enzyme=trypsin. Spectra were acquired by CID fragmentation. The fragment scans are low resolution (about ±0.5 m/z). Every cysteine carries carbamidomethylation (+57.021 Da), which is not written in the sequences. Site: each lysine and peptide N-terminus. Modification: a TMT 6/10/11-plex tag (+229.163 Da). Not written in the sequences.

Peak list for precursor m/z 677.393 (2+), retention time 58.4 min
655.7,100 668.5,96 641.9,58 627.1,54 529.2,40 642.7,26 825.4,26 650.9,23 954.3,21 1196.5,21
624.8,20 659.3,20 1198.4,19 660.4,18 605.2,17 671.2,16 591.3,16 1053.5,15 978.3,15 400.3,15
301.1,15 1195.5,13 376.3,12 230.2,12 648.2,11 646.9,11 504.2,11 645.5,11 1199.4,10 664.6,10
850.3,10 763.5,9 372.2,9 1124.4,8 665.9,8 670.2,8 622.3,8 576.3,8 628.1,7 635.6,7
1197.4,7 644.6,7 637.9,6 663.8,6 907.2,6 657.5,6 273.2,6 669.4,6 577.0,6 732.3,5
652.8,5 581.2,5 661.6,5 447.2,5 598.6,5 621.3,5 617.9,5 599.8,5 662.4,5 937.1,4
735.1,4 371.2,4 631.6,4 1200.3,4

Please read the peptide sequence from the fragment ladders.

The precursor at m/z 677.393 with charge 2+ has a neutral mass of 1352.771 Da.

The y ions, taken from the C-terminus, build up from water plus a proton (19.018):
y1 376.3: +357.3 = K(+229.16)
y2 447.2: +70.9 = A
y3 504.2: +57.0 = G
y4 591.3: +87.1 = S
y6 825.4: +234.1 = maybe A + Y, or F + S, or H + P, or M(+15.99) + S; order not shown
y7 954.3: +128.9 = E
y8 1053.5: +99.2 = V
End of the y ladder to MH+: 300.3 = A with the terminal +229.16

We read the b series from the N-terminus, starting from a proton (1.007):
b1 301.1: +300.1 = A with the terminal +229.16
b2 400.3: +99.2 = V
b3 529.2: +128.9 = E
b5 763.5: +234.3 = maybe A + Y, or F + S, or H + P, or M(+15.99) + S; order not shown
b6 850.3: +86.8 = S
End of the b ladder to MH+ - H2O: 485.5 = maybe K(+229.16) + Q; order not shown

So far the sequence reads AVE[gap 234.3]SGAK, with masses in place of the unread parts.

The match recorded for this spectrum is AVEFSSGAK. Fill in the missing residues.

FS accounts for the 234.3 gap (calc. 234.100).
The whole peptide comes to 1352.771 Da, against 1352.771 measured.

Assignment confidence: 99%
Ion assignments: 376.3 (y1) | 447.2 (y2) | 504.2 (y3) | 591.3 (y4) | 825.4 (y6) | 954.3 (y7) | 1053.5 (y8) | 301.1 (b1) | 400.3 (b2) | 529.2 (b3) | 763.5 (b5) | 850.3 (b6) | 273.2 (a1) | 372.2 (a2) | 668.5 (prec-H2O++)